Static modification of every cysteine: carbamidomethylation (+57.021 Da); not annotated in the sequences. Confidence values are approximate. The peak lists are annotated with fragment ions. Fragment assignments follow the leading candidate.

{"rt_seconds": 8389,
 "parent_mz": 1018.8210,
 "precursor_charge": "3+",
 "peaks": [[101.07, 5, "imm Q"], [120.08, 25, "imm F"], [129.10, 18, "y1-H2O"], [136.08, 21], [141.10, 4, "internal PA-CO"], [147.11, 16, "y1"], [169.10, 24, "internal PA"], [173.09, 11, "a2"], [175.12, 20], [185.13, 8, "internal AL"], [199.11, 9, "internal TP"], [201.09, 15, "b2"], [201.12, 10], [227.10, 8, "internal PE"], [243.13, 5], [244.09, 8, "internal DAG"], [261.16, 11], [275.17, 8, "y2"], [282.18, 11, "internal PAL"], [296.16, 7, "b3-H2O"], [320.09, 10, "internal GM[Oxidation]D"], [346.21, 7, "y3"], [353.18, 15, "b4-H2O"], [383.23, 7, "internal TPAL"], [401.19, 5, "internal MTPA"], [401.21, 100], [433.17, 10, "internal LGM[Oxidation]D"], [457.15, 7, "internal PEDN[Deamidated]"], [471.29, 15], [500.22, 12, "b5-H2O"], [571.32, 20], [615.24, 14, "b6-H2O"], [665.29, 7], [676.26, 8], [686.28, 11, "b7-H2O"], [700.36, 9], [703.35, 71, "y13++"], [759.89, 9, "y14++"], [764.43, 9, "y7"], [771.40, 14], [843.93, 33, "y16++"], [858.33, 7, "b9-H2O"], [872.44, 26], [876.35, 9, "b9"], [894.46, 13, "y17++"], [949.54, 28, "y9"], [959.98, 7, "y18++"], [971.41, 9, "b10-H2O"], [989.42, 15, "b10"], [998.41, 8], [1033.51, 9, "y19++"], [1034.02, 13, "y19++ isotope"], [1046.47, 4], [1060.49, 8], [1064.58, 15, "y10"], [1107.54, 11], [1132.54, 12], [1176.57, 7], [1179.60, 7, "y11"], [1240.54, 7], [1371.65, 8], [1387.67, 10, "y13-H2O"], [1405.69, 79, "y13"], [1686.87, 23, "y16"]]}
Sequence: EALGM[Oxidation]DAGDIFMTPALPEDN[Deamidated]GKGFTLAQK - 99%
Mods: oxidation on M5 and deamidation on N20; Theoretical neutral mass: 3053.4362 Da; Mass error: +1.6 ppm; Matched intensity: 66%; Order taken from the database: E1-A2, L3-D9, P14-A15, P17-E18, G21-K22, G23-L26

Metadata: Sample conditions: organism: microbial mat metagenome (Epsilon- and Gammaproteobacteria); material: filamentous microbial biofilm; setting: shallow-water marine gas vent, about 3 m depth; extract: total protein, Laemmli buffer and urea, in-gel trypsin digest; method: label-free nanoLC-MS/MS, C18, Q Exactive HF, data-dependent acquisition. The sample was digested using trypsin.